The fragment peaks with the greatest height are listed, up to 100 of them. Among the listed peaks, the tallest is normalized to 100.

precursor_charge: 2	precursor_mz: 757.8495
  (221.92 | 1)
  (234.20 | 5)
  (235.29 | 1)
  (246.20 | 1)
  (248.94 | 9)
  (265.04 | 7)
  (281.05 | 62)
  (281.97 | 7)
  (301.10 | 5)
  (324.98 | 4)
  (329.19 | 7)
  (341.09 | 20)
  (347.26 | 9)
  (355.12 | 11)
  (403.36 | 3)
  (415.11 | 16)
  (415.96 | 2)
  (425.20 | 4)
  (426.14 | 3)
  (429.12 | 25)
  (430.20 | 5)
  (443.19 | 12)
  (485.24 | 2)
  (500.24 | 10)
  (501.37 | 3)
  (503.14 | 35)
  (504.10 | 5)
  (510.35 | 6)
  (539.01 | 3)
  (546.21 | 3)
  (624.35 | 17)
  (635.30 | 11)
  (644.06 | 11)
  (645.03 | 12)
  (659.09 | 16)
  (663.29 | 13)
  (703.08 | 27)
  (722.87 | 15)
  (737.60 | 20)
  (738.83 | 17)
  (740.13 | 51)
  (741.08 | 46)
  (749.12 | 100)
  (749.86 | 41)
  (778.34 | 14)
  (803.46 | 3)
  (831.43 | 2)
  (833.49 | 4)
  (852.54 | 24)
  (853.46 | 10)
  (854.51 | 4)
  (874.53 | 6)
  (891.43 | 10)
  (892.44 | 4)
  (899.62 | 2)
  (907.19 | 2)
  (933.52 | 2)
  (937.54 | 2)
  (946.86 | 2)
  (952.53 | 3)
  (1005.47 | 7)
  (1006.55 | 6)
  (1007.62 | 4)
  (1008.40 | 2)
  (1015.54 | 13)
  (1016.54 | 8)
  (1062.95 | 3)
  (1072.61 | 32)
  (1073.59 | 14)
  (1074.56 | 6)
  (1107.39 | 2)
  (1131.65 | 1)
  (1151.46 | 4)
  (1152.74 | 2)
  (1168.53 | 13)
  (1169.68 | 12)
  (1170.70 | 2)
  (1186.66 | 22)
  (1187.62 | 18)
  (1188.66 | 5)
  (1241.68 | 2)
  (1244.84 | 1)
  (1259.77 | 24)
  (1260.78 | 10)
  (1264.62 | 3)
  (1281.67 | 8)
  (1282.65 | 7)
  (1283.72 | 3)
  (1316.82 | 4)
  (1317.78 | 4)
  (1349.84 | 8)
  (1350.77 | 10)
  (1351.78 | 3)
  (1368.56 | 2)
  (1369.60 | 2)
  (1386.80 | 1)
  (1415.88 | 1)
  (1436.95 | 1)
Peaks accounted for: y2 +SK (234.20); y3 +I (347.26); y4 +Y (510.35); y5 +N (624.35); y6 +I (737.60); y7 +D (852.54); y8 +Y (1015.54); y9 +G (1072.61); y10 +N (1186.66); y11 +Y (1349.84); b2 +[+27.9949]-HY (329.19); b3 +N (443.19); b4 +G (500.24); b5 +Y (663.29); b6 +D (778.34); b7 +I (891.43); b8 +N (1005.47); b8(2+) (503.14); b9 +Y (1168.53); b10 +I (1281.67); b3-H2O (425.20); b7-NH3 (874.53); b9-NH3 (1151.46); b10-NH3 (1264.62); a2 (301.10); a3 (415.11); a5 (635.30); p-H2O(2+) (749.12); b4 13C (501.37); y7 13C (853.46); b7 13C (892.44); b8 13C (1006.55); y8 13C (1016.54); y9 13C (1073.59); b9 13C (1169.68); y10 13C (1187.62); b10 13C (1282.65)
Match: [+27.9949]-HYNGYDINYISK, good, 85%
Modifications: formylation on the N-terminus
Elemental formula: C69H95N17O22
Precursor error: +0.5 ppm
Share of listed intensity explained: 49%
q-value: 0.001
Protein: SWI/SNF chromatin-remodeling complex subunit SWI1 (SWI1, P09547)
Position in protein: 673-684
Measured neutral mass: 1513.684 Da
Residues the ladder does not order: S11-K12

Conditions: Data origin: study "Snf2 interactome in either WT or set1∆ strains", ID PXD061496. Sample organism: Saccharomyces cerevisiae. Digestion enzyme: trypsin. Instrument = Orbitrap Fusion. The fragment scans are low resolution (about ±0.5 m/z).